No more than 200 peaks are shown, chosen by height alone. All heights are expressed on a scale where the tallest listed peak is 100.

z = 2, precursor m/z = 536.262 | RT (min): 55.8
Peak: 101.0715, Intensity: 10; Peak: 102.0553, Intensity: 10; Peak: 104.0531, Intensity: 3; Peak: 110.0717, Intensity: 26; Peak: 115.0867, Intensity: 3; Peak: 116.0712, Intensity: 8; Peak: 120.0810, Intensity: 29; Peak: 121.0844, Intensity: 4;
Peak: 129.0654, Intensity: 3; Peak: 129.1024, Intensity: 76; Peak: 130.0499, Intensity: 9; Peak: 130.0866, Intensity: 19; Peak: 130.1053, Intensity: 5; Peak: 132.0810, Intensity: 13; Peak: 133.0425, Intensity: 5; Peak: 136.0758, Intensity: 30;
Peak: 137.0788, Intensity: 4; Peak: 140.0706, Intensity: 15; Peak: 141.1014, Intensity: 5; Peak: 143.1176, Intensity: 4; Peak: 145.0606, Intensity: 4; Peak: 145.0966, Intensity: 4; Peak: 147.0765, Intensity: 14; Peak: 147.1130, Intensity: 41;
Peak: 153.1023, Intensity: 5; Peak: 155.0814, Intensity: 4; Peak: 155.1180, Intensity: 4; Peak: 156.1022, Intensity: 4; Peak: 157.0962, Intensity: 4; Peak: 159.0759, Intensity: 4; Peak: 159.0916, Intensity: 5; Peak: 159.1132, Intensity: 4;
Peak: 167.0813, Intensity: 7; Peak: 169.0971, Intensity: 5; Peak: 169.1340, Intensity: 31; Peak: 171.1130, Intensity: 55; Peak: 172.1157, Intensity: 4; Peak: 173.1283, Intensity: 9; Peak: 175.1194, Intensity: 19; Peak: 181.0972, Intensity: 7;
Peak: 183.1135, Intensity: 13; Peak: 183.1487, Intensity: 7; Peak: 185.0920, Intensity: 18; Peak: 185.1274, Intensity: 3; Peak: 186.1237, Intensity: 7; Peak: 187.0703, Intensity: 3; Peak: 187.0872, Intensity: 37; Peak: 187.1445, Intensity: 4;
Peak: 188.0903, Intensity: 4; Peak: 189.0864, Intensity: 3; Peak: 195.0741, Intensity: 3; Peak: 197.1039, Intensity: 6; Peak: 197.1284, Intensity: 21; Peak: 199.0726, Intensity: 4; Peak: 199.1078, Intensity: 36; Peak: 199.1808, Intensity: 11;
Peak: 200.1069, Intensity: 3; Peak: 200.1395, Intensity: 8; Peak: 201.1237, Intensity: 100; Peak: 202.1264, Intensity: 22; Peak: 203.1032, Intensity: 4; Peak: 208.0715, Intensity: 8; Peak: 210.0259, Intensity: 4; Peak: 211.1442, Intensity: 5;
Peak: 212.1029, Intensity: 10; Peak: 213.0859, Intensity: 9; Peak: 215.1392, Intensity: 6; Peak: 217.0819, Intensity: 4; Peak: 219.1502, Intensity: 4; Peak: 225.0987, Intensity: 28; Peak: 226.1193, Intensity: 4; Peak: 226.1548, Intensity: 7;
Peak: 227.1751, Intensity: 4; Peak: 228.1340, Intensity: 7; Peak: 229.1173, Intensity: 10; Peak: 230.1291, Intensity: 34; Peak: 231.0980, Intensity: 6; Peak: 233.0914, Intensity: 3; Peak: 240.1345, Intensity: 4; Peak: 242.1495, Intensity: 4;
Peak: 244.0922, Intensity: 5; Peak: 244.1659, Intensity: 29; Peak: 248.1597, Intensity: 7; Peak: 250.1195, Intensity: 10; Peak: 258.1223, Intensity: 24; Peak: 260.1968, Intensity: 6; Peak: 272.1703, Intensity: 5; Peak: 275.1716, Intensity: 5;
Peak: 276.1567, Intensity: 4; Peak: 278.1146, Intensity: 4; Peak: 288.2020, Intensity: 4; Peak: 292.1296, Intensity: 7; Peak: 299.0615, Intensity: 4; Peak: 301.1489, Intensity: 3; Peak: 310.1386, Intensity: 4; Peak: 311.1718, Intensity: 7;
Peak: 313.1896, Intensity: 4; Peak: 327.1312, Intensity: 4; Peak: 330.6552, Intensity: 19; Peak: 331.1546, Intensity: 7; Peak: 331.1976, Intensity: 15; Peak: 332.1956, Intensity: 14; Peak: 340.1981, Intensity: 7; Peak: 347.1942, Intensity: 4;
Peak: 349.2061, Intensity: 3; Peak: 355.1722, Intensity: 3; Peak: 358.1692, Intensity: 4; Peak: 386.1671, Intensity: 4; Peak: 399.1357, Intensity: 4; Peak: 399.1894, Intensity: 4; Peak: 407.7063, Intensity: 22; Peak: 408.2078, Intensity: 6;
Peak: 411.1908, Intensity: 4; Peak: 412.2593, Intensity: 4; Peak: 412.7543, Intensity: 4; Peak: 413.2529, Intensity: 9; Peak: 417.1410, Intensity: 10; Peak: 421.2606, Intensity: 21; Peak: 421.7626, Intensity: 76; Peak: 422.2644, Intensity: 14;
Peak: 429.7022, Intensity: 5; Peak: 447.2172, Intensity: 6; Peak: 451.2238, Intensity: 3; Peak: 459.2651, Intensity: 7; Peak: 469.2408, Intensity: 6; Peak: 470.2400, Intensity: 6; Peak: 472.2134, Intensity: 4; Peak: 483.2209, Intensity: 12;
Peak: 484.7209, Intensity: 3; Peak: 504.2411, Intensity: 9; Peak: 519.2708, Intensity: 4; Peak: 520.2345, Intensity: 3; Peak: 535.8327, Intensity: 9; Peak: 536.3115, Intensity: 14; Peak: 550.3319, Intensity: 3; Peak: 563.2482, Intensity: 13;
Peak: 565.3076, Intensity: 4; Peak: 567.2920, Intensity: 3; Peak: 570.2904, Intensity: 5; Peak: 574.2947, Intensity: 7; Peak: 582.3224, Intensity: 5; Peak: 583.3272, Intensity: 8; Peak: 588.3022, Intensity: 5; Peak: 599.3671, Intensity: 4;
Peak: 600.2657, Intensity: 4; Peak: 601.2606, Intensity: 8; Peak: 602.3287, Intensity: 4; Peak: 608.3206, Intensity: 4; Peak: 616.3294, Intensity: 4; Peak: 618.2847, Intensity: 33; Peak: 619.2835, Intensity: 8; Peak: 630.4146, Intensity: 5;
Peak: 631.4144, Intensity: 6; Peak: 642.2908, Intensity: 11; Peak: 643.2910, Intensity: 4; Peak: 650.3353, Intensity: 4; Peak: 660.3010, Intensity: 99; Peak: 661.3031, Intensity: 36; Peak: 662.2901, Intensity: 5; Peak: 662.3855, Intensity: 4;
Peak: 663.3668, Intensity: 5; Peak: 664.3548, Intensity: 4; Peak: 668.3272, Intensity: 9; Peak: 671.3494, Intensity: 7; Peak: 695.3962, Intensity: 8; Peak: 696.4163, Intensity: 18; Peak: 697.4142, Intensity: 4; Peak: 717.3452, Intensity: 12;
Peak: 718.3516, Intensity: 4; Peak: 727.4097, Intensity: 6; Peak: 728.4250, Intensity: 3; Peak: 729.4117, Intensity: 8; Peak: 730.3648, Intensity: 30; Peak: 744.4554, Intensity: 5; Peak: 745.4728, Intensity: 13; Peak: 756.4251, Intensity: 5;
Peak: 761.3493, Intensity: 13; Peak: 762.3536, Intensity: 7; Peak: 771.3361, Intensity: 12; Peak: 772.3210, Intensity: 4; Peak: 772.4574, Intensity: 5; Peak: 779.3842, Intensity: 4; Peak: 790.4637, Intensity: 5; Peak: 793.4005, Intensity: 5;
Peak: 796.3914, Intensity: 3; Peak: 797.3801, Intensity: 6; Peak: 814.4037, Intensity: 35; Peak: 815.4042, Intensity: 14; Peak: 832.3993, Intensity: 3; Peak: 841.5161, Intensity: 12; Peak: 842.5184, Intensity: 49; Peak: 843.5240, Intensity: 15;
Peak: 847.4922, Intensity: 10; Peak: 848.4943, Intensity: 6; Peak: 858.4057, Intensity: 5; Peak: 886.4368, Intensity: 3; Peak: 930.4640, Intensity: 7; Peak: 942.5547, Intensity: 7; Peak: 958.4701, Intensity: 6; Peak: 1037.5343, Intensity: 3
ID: AWPVNGN[Deamidated]GKQ
How sure: 0.90
Other contenders: none found
Mods: deamidation on N7 | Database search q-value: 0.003 | Residues the ladder does not order: A1-W2
What each peak is: 101.07 (Q immonium) | 129.07 (y1-H2O) | 130.05 (y1-NH3) | 147.08 (y1) | 159.09 (W immonium) | 230.13 (a2) | 258.12 (b2) | 275.17 (y2) | 332.20 (y3) | 355.17 (b3) | 399.19 (y8-NH3++) | 407.71 (y8++) | 408.21 (y8++ isotope) | 447.22 (y4) | 504.24 (y5) | 601.26 (y6-NH3) | 618.28 (y6) | 619.28 (y6 isotope) | 717.35 (y7) | 718.35 (y7 isotope) | 797.38 (y8-NH3) | 814.40 (y8) | 815.40 (y8 isotope)

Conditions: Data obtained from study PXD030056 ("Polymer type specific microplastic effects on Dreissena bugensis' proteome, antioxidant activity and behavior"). Source organism: Dreissena rostriformis bugensis. Digestion protease: trypsin. The data come from Q Exactive HF-X.